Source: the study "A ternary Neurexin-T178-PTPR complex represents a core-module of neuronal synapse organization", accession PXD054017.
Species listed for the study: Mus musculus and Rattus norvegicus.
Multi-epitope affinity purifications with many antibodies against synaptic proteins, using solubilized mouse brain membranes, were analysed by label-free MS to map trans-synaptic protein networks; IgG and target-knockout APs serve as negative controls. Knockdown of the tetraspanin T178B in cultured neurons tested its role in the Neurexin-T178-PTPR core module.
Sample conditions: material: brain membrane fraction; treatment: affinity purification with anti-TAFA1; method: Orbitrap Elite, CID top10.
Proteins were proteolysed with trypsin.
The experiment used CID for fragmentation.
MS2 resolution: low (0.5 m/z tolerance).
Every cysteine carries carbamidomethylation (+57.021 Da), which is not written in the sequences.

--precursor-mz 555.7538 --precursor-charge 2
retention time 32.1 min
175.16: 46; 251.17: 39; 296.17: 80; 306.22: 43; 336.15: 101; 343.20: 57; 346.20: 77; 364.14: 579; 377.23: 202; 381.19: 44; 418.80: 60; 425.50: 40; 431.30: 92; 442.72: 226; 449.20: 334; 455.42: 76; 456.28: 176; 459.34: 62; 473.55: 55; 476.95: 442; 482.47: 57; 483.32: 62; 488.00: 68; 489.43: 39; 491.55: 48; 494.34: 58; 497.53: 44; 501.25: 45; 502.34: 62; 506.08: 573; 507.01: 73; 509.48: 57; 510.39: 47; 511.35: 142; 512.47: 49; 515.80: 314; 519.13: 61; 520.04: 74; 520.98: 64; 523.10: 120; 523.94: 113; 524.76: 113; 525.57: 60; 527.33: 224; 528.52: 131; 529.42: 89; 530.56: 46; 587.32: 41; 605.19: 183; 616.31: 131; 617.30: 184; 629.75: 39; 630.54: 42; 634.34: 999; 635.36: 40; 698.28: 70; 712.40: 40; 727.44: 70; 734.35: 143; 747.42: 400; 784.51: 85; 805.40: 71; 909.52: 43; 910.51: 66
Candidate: [Gln->pyro-Glu]-QDHIQEAMR
How sure: 0.99
Modified residues: cyclisation to pyroglutamate on the N-terminus | Formula: C45H71N15O16S | Mass error: +0.6 ppm | Share of listed intensity explained: 49% | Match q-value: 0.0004 | Order not shown by the fragments: Q1-D2
Ion assignments: y1 (175.16), y2 (306.22), a3 (336.15), b3-H2O (346.20), b3 (364.14), y3 (377.23), y7^2 (442.72), y4 (506.08), y4+i (507.01), b5-H2O (587.32), b5 (605.19), y5-H2O (616.31), y5-NH3 (617.30), y5 (634.34), y5+i (635.36), b6 (734.35), y6 (747.42), b7 (805.40)